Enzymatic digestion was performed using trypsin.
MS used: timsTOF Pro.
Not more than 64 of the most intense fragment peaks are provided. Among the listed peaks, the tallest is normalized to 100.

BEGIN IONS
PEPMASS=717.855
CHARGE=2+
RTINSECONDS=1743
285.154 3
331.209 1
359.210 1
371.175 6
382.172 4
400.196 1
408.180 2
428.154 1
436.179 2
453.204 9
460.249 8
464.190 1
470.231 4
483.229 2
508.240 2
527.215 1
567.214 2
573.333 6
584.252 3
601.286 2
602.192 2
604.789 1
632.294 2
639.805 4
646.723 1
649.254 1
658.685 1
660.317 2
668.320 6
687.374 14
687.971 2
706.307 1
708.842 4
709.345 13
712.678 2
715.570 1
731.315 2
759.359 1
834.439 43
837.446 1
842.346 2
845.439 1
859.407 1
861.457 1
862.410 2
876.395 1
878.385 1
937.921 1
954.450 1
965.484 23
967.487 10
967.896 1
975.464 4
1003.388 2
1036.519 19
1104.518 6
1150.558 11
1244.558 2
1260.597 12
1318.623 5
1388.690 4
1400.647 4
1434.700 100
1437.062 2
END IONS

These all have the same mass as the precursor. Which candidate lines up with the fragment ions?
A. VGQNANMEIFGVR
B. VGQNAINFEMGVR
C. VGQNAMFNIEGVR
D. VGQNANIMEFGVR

Candidate C, VGQNAMFNIEGVR. Matched b and y ions stand at 10 for A, 10 for B, 15 for C and 10 for D.

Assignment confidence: very high, 99%
Fragment matches:
331.209 y3
460.249 y4
573.333 y5
687.374 y6
834.439 y7
965.484 y8
1036.519 y9
1150.558 y10
639.805 y11²⁺
668.320 y12²⁺
285.154 b3
470.231 b5
975.464 b9
1104.518 b10
1260.597 b12
1318.623 y12-NH3
382.172 b4-NH3
453.204 b5-NH3
584.252 b6-NH3
731.315 b7-NH3
708.842 prec-H2O²⁺
709.345 prec-NH3²⁺
1434.700 prec
464.190 internal NAMF